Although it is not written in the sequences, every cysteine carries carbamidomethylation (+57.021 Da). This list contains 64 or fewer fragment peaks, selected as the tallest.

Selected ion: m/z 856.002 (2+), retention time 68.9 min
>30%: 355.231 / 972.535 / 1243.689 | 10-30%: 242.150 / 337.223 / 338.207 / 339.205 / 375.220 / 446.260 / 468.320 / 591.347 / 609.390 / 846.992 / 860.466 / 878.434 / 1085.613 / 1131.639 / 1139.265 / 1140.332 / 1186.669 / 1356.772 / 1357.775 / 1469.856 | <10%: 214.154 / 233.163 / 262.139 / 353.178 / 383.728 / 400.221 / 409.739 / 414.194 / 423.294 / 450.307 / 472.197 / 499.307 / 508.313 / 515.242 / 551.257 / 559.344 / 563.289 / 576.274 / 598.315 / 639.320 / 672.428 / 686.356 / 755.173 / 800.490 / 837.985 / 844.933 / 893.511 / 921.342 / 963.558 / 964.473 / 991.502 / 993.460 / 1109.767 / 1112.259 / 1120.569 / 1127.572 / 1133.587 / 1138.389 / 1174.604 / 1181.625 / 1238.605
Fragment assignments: 262.139 y2 +DK | 375.220 y3 +L | 446.260 y4 +A | 559.344 y5 +L | 672.428 y6 +I | 800.490 y7 +Q | 972.535 y9 +GD | 1085.613 y10 +I | 1186.669 y11 +T | 1243.689 y12 +G | 1356.772 y13 +I | 1469.856 y14 +L | 242.150 b2 +QL | 355.231 b3 +L | 468.320 b4 +I | 337.223 b3-H2O | 338.207 b3-NH3 | 450.307 b4-H2O | 508.313 b5-NH3 | 893.511 b9-H2O | 214.154 a2 | 846.992 prec-H2O^2 | 1357.775 y13 iso1
Leading candidate: QLLIGTIGDQILALDK (confidence 99%)
Molecular formula: C77H135N19O24
Calculated mass: 1709.9927 Da
Bond coverage: 12 of 15
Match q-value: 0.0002
Measured neutral mass: 1709.989 Da
Order taken from the database: Q1-L2, G8-D9, D15-K16

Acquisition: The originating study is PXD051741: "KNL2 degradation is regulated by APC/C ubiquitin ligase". The sample was taken from Arabidopsis thaliana. Conditions of this sample: extract: IgG bead affinity purification, in-gel tryptic digest. Digested with trypsin. Data were collected on maXis.